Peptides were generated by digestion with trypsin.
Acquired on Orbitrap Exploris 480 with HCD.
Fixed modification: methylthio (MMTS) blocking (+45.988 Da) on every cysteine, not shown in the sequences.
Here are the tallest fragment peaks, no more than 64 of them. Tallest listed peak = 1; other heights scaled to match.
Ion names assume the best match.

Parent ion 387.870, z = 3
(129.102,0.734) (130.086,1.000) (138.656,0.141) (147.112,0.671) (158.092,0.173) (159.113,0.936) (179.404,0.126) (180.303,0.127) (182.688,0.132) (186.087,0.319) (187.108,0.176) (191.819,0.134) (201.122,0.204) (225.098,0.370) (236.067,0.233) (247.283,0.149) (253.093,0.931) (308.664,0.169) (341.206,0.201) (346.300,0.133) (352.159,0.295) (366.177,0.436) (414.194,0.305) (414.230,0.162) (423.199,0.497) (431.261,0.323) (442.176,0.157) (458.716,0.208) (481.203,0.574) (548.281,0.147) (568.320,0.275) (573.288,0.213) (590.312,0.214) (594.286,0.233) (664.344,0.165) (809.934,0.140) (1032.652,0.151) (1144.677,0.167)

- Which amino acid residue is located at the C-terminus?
  K, lysine.

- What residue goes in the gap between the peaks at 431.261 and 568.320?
  Observed difference: 137.059. Matching residue: histidine (H). Residue mass: 137.059.

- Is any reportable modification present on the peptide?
  No.

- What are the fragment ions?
  130.086 -> y1-17 | 159.113 -> y3(2+) | 253.093 -> b2 | 129.102 -> y1-18 | 147.112 -> y1 | 481.203 -> b4 | 423.199 -> b7(2+) | 366.177 -> b6(2+) | 225.098 -> a2 | 431.261 -> y4 | 186.087 -> int(NA) | 414.194 -> b7-18(2+) | 352.159 -> b3 | 568.320 -> y5 | 594.286 -> b5 | 458.716 -> b8(2+) | 341.206 -> y6(2+) | 158.092 -> int(NA-28) | 414.230 -> y4-17

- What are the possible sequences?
  DHVELHNAVK
Chance of being right: 0.99
Close rivals: -

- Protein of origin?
  CW-type domain-containing protein (AXG93_2407s1030, A0A176W2T6), residues 1615 to 1624 (other genes whose proteins hold it: 1).

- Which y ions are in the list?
  y1, y3, y4, y5 and y6.

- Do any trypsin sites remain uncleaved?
  Missed sites: 0.

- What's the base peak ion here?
  That's y1-17 at m/z 130.086, in other words the last residue (K), charge 1+ after loss of ammonia.